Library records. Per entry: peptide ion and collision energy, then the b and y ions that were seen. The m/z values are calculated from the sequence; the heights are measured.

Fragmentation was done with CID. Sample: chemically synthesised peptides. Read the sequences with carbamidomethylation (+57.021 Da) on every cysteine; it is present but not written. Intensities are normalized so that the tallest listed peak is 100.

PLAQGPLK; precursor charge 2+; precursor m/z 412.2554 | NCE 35
147.113 4 y1
211.144 23 b2
282.181 8 b3
307.187 1 y6++
357.250 3 y3
363.729 2 y7++
467.261 2 b5
542.330 8 y5
613.367 100 y6
677.398 6 b7
726.451 26 y7

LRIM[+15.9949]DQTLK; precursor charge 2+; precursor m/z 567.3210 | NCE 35
260.197 12 y2
437.726 12 b7++
489.303 82 y4
530.312 6 b4
645.339 100 b5
773.397 6 b6
864.450 6 y7
874.445 24 b7
987.529 35 b8

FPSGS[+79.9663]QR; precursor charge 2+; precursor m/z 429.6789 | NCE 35
175.119 17 y1
245.128 41 b2
264.102 2 y4++
303.178 33 y2
307.618 74 y5++
332.160 11 b3
356.145 100 y6++
389.182 4 b4
470.176 5 y3
527.197 10 y4
556.180 8 b5
614.229 54 y5
684.239 5 b6
711.282 13 y6

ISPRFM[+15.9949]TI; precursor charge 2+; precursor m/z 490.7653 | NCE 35
201.123 34 b2
233.150 25 y2
298.176 1 b3
342.181 3 y5++
374.694 4 b6++
380.185 4 y3
390.707 100 y6++
425.218 51 b7++
434.223 18 y7++
454.277 15 b4
527.253 3 y4
601.346 3 b5
683.354 1 y5
748.381 15 b6
780.407 96 y6
849.429 7 b7
867.439 9 y7

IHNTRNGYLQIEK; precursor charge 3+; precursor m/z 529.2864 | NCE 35
251.150 15 b2
276.155 1 y2
311.675 2 b5++
365.193 1 b3
389.239 1 y3
397.226 1 y6++
466.241 2 b4
478.738 4 b8++
517.298 9 y4
599.310 6 b10++
611.333 6 y10++
630.382 3 y5
655.852 4 b11++
668.354 100 y11++
720.373 7 b12++
736.884 13 y12++

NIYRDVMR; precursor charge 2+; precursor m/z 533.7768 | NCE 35
175.119 22 y1
228.134 6 b2
260.631 1 y4++
306.159 3 y2
331.666 1 b5++
338.682 2 y5++
391.198 3 b3
405.228 91 y3
420.213 9 y6++
446.721 3 b7++
476.755 5 y7++
520.255 22 y4
547.299 6 b4
662.326 100 b5
676.356 2 y5
761.394 12 b6
839.419 3 y6
892.435 41 b7